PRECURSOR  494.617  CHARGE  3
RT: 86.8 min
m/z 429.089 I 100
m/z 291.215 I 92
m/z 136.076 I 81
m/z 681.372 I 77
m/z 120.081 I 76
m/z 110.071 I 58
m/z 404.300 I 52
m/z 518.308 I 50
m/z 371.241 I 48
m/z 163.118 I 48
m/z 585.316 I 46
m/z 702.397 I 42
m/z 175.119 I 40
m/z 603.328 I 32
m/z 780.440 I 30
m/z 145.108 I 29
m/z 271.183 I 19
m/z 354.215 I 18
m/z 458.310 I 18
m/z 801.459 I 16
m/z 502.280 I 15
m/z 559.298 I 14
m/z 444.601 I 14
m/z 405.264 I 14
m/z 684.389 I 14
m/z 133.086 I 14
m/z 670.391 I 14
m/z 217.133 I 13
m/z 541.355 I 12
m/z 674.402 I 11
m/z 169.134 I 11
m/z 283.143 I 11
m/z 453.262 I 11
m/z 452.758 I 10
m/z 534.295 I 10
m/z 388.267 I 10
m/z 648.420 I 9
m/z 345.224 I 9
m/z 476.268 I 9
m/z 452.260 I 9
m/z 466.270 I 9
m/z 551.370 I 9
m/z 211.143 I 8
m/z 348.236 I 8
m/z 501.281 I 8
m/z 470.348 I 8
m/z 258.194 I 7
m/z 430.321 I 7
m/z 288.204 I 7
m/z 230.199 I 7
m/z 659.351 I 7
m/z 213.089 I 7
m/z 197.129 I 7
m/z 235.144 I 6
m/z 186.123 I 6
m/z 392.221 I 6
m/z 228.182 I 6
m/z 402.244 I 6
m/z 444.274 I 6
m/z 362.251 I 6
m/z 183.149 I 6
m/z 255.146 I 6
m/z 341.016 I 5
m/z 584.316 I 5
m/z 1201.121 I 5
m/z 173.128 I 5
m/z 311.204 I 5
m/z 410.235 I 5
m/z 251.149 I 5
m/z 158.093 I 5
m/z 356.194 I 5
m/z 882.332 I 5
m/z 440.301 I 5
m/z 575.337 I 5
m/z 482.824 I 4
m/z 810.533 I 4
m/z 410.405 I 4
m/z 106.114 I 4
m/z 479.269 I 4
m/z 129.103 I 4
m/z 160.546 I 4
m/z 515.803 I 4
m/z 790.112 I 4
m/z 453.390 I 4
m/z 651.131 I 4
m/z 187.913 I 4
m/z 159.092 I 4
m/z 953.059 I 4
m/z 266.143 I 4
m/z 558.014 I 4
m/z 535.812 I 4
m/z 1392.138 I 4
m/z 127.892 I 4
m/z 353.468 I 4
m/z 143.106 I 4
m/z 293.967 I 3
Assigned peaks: 120.081 (imm. F) | 136.076 (imm. Y) | 145.108 (cleaved tag) | 158.093 (y1-NH3) | 169.134 (internal-PV-CO) | 175.119 (y1) | 186.123 (y3++) | 197.129 (internal-PV) | 354.215 (y3-NH3) | 371.241 (y3) | 501.281 (y4-NH3) | 502.280 (b3) | 518.308 (y4) | 585.316 (b4-H2O) | 603.328 (b4) | 674.402 (a5) | 681.372 (y5) | 684.389 (b5-H2O) | 702.397 (b5) | 780.440 (y6) | 801.459 (b6)
Potential peptides:
* [iTRAQ4plex]-PPYTVVYFPVR	probable, 90%
Mods: an iTRAQ 4-plex tag on the N-terminus | Monoisotopic mass: 1480.8200 Da | Matched intensity: 44% | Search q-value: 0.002 | Measured neutral mass: 1480.829 Da | Stretches of unproven order: P1-Y3, P9-V10

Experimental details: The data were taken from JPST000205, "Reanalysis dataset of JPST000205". Organism of origin: Homo sapiens. Recorded for this sample: strain: HCT116; material: cells; health: colorectal cancer; itraq mix: metastatic clone (116, 117) vs non-metastatic parent clone (114, 115). Proteins were subjected to digestion with trypsin. The peptides were measured on LTQ Orbitrap Velos.